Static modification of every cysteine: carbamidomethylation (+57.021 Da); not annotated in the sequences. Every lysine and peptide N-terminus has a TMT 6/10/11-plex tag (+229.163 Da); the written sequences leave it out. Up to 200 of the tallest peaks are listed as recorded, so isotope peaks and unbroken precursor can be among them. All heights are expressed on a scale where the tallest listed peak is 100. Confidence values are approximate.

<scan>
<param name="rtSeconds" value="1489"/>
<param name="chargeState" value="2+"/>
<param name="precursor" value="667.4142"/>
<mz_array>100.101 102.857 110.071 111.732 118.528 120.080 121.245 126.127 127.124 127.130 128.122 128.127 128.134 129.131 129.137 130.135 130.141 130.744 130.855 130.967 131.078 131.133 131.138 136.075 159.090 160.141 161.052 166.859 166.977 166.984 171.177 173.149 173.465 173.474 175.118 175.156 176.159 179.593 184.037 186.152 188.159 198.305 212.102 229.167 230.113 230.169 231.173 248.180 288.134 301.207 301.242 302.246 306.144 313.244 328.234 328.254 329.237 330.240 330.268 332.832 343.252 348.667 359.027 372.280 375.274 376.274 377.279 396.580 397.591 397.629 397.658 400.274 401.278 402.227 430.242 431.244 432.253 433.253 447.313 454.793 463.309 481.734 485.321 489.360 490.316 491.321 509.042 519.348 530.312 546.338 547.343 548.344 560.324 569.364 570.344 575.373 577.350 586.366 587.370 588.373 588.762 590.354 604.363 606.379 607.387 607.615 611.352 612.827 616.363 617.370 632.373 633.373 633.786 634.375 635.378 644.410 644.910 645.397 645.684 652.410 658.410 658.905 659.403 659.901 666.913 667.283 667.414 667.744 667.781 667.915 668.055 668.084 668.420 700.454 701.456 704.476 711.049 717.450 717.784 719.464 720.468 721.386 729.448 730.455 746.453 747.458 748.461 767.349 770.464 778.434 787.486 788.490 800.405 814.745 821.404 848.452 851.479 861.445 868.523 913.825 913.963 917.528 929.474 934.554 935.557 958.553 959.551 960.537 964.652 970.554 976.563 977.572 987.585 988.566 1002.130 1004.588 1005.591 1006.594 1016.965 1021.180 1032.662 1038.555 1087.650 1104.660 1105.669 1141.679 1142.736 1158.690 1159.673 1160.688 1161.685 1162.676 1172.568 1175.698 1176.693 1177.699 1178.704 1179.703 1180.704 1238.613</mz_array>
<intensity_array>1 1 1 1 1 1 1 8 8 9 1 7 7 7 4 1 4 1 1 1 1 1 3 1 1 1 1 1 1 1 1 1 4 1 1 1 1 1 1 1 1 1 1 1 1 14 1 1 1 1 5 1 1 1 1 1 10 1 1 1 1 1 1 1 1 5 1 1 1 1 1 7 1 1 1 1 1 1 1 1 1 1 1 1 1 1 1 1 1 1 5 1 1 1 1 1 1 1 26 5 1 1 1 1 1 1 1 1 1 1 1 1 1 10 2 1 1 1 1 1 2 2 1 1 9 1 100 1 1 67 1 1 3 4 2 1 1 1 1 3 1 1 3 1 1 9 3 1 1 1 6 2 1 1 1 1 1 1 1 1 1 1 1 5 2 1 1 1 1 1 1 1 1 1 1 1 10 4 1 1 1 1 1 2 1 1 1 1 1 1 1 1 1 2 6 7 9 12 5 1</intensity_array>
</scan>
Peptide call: VAFSLPNK 0.99
PTMs: only the fixed ones; Formula: C57[13C]8H106N12[15N]2O15; Precursor error: -2.4 ppm; Share of listed intensity explained: 80%; Backbone bonds with an ion: 7 of 7; Protein match: Uricase (CTHT_0071370, G0SFM4); Residues: 248-255; Species: Chaetomium thermophilum; Neutral mass: 1332.814 Da
Ion assignments: 376.27 = y1 | 490.32 = y2 | 587.37 = y3 | 700.45 = y4 | 787.49 = y5 | 934.55 = y6 | 1005.59 = y7 | 329.24 = b1 | 400.27 = b2 | 547.34 = b3 | 634.38 = b4 | 747.46 = b5 | 958.55 = b7 | 570.34 = y3-NH3 | 770.46 = y5-NH3 | 917.53 = y6-NH3 | 987.59 = y7-H2O | 988.57 = y7-NH3 | 616.36 = b4-H2O | 729.45 = b5-H2O | 301.24 = a1 | 372.28 = a2 | 519.35 = a3 | 606.38 = a4 | 719.46 = a5 | 658.41 = precursor-H2O^2 | 658.91 = precursor-NH3^2 | 667.41 = precursor^2 | 212.10 = internal PN | 288.13 = internal AFS-H2O | 306.14 = internal AFS | 120.08 = immonium F | 230.17 = intact tag | 126.13 = reporter | 127.12 = reporter | 127.13 = reporter | 128.12 = reporter | 128.13 = reporter | 128.13 = reporter | 129.13 = reporter | 129.14 = reporter | 130.14 = reporter | 130.14 = reporter | 131.13 = reporter | 131.14 = reporter | 231.17 = intact tag iso1 | 302.25 = a1 iso1 | 330.24 = b1 iso1 | 377.28 = y1 iso1 | 401.28 = b2 iso1 | 491.32 = y2 iso1 | 548.34 = b3 iso1 | 588.37 = y3 iso1 | 607.39 = a4 iso1 | 617.37 = b4-H2O iso1 | 635.38 = b4 iso1 | 659.40 = precursor-NH3^2 iso1 | 659.90 = precursor-NH3^2 iso2 | 667.92 = precursor^2 iso1 | 668.42 = precursor^2 iso2 | 701.46 = y4 iso1 | 720.47 = a5 iso1 | 730.46 = b5-H2O iso1 | 748.46 = b5 iso1 | 788.49 = y5 iso1 | 935.56 = y6 iso1 | 959.55 = b7 iso1 | 1006.59 = y7 iso1

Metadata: Derived from Thermochaetoides thermophila. Peptides were produced with trypsin as the protease. Tandem mass spectra were obtained on Q Exactive Plus by means of HCD fragmentation.